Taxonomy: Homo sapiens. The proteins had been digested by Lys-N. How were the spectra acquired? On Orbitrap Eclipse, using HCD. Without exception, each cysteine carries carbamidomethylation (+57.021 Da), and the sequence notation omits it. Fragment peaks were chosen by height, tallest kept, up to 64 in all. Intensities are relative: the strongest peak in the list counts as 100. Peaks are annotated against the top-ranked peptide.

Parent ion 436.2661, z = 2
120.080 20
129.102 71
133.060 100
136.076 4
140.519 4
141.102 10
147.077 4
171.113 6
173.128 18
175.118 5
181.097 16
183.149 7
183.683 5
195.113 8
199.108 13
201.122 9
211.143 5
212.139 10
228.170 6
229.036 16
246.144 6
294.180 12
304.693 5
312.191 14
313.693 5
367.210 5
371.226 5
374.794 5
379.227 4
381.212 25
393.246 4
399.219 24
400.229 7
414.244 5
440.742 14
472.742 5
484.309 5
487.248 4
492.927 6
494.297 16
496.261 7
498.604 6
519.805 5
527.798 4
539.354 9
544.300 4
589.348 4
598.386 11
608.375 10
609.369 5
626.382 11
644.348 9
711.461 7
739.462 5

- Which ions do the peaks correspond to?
  y1 (133.060), y2 (246.144), b2 (228.170), b5 (539.354), b6 (626.382), b6++ (313.693), b7 (739.462), b2-NH3 (211.143), b6-H2O (608.375), b6-H2O++ (304.693), a6 (598.386), int(PTI-H2O) (294.180), int(PTI) (312.191)

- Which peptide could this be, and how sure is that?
  KVPTISIN
Match confidence: 0.90
Alternatives: KVDIVAIN - 0.05
More than one sequence is compatible with the scan.

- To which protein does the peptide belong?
  Adenylyl cyclase-associated protein 1 (CAP1, Q01518), residues 404 to 411.

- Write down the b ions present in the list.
  b2, b5, b6 and b7.

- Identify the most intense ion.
  m/z 133.060 corresponds to y1, i.e. the last residue (N), charge 1+.